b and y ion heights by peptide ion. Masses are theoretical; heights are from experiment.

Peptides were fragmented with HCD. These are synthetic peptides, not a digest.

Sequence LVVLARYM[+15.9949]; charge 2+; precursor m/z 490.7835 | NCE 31
166.053(10) [y1];
213.160(659) [b2];
312.228(130) [b3];
329.117(30) [y2];
335.173(20) [y5^2+];
384.707(30) [y6^2+];
485.218(50) [y3];
556.255(400) [y4];
652.450(10) [b6];
669.339(529) [y5];
768.407(999) [y6];
867.476(60) [y7]

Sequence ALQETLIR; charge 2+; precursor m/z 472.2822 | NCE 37
175.119(410) [y1];
185.128(729) [b2];
288.203(260) [y2];
401.287(130) [y3];
502.335(599) [y4];
631.377(789) [y5];
759.436(999) [y6]

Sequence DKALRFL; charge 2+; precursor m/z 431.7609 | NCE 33
132.102(10) [y1];
244.129(60) [b2];
279.170(20) [y2];
315.166(40) [b3];
374.247(70) [y6^2+];
435.271(80) [y3];
548.355(310) [y4];
584.352(30) [b5];
619.393(999) [y5]

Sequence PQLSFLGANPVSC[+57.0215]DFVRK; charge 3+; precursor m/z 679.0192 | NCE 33
147.113(20) [y1];
226.119(609) [b2];
275.179(20) [y4^2+];
303.214(70) [y2];
339.203(200) [b3];
402.282(30) [y3];
412.708(20) [y6^2+];
426.235(70) [b4];
456.224(70) [y7^2+];
505.758(20) [y8^2+];
549.351(190) [y4];
554.284(310) [y9^2+];
573.303(150) [b5];
611.306(50) [y10^2+];
646.824(20) [y11^2+];
664.378(110) [y5];
675.335(60) [y12^2+];
686.387(100) [b6];
731.877(60) [y13^2+];
743.409(120) [b7];
805.411(20) [y14^2+];
814.446(110) [b8];
824.408(180) [y6];
848.927(50) [y15^2+];
905.469(40) [y16^2+];
911.440(999) [y7];
928.489(240) [b9];
1010.509(150) [y8];
1107.562(509) [y9];
1221.604(100) [y10];
1292.642(30) [y11];
1349.663(100) [y12];
1462.747(20) [y13]

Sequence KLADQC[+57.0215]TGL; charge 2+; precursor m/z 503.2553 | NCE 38
132.102(999) [y1];
189.123(769) [y2];
242.186(130) [b2];
278.658(120) [b5^2+];
290.171(100) [y3];
313.223(260) [b3];
428.250(480) [b4];
556.309(260) [b5];
716.340(100) [b6];
817.387(50) [b7];
874.409(100) [b8]

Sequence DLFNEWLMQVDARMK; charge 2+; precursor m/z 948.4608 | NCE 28
147.113(70) [y1];
229.118(230) [b2];
278.153(110) [y2];
376.187(80) [b3];
434.254(110) [y3];
490.230(90) [b4];
505.292(509) [y4];
619.272(440) [b5];
620.318(420) [y5];
639.328(100) [y10^2+];
703.850(140) [y11^2+];
719.387(330) [y6];
760.871(350) [y12^2+];
805.352(290) [b6];
809.888(60) [b13^2+];
834.405(539) [y13^2+];
847.445(519) [y7];
890.947(300) [y14^2+];
918.436(280) [b7];
978.486(999) [y8];
1049.476(120) [b8];
1091.570(809) [y9];
1177.535(60) [b9];
1276.603(70) [b10];
1277.649(769) [y10];
1406.692(200) [y11];
1520.735(220) [y12]

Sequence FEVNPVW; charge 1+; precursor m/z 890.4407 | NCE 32
205.097(290) [y1];
277.118(849) [b2];
304.166(210) [y2];
376.187(240) [b3];
401.218(999) [y3];
490.230(290) [b4];
515.261(250) [y4];
587.282(290) [b5]

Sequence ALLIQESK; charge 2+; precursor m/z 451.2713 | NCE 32
147.113(60) [y1];
185.128(659) [b2];
234.145(260) [y2];
298.213(140) [b3];
302.669(20) [y5^2+];
359.211(30) [y6^2+];
363.187(210) [y3];
491.246(440) [y4];
604.330(749) [y5];
717.414(999) [y6];
830.498(40) [y7]